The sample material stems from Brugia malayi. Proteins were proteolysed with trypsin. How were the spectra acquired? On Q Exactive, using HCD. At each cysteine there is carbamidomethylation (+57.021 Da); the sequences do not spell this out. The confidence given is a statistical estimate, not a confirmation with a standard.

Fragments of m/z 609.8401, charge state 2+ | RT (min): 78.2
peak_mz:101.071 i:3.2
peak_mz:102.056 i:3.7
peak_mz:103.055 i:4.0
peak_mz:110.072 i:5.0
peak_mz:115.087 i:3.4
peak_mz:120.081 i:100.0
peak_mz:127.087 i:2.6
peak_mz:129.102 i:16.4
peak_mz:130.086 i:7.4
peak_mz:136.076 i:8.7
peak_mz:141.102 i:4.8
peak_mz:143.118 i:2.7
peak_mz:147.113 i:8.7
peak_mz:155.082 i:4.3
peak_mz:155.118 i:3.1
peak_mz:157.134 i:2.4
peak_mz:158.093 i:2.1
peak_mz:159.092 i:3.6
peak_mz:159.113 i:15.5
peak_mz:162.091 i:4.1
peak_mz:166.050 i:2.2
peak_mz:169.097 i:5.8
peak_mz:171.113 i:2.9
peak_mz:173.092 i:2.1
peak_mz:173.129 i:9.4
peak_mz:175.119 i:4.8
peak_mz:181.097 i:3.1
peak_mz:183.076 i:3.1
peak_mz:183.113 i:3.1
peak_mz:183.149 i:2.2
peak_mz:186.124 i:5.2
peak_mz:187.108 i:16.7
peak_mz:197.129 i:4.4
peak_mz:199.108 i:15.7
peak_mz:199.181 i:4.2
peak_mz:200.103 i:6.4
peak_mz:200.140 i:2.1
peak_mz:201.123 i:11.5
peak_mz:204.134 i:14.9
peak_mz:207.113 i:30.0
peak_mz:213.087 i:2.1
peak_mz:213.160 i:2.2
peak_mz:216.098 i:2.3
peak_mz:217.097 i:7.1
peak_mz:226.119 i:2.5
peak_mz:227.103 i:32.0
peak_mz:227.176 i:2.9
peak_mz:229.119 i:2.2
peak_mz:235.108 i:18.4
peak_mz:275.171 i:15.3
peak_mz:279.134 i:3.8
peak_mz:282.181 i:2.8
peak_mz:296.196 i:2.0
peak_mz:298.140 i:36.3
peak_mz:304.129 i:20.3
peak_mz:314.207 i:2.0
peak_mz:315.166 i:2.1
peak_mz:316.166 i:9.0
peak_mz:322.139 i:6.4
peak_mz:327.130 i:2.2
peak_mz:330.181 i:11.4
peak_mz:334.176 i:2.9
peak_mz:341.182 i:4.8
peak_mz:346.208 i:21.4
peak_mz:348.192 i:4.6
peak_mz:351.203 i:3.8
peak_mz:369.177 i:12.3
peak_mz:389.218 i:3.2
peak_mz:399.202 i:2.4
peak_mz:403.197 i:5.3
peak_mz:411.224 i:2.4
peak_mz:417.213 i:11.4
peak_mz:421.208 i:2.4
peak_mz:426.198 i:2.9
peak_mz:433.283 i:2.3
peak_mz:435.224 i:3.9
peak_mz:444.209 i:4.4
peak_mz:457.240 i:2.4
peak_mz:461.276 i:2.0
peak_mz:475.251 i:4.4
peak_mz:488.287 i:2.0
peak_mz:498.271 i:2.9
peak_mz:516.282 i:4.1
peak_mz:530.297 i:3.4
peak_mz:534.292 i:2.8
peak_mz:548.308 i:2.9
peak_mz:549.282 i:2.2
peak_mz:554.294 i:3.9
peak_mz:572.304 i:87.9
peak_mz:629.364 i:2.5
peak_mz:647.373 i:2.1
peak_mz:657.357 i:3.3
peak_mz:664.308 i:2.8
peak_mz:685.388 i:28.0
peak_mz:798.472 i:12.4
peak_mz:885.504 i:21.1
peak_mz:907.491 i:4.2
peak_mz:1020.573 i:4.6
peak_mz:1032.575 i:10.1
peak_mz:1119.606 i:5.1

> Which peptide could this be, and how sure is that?
VSFSLIPEAAGK
Conf.: secure

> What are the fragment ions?
| m/z | ion |
|---|---|
| 120.08 | Imm-F |
| 572.30 | y6 |
| 298.14 | internal PEA |
| 227.10 | internal PE |
| 207.11 | internal SF-CO |
| 685.39 | y7 |
| 346.21 | y4 |
| 885.50 | y9 |
| 304.13 | internal SFS-H2O |
| 235.11 | internal SF |
| 187.11 | b2 |
| 129.10 | y1-H2O |
| 199.11 | internal PE-CO |
| 159.11 | a2 |
| 275.17 | y3 |
| 204.13 | y2 |
| 798.47 | y8 |
| 369.18 | internal PEAA |
| 201.12 | internal SL |
| 330.18 | internal FSL-H2O |
| 1032.58 | y10 |
| 173.13 | internal SL-CO |
| 316.17 | b3-H2O |
| 147.11 | y1 |
| 130.09 | y1-NH3 |
| 217.10 | internal SF-H2O |
| 200.10 | internal AAG |
| 322.14 | internal SFS |
| 169.10 | b2-H2O |
| 403.20 | b4-H2O |
| 186.12 | y2-H2O |
| 1119.61 | y11 |
| 348.19 | internal FSL |
| 475.25 | y5 |
| 199.18 | internal LI-CO |
| 516.28 | b5-H2O |
| 435.22 | internal SFSL |
| 554.29 | y6-H2O |
| 102.06 | Imm-E |
| 183.11 | internal SL-H2O |
| 426.20 | internal PEAAG |
| 334.18 | b3 |
| 227.18 | internal LI |
| 534.29 | b5 |
| 629.36 | b6-H2O |
| 411.22 | internal IPEA |
| 457.24 | y5-H2O |
| 421.21 | b4 |
| 647.37 | b6 |
| 461.28 | internal FSLI |
| 296.20 | internal SLI-H2O |
| 314.21 | internal SLI |

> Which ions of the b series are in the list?
b2, b3, b4, b5 and b6.

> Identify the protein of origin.
DAGKc domain-containing protein (Bma-cerk-1, A0A4E9FJB7), residues 365 to 376.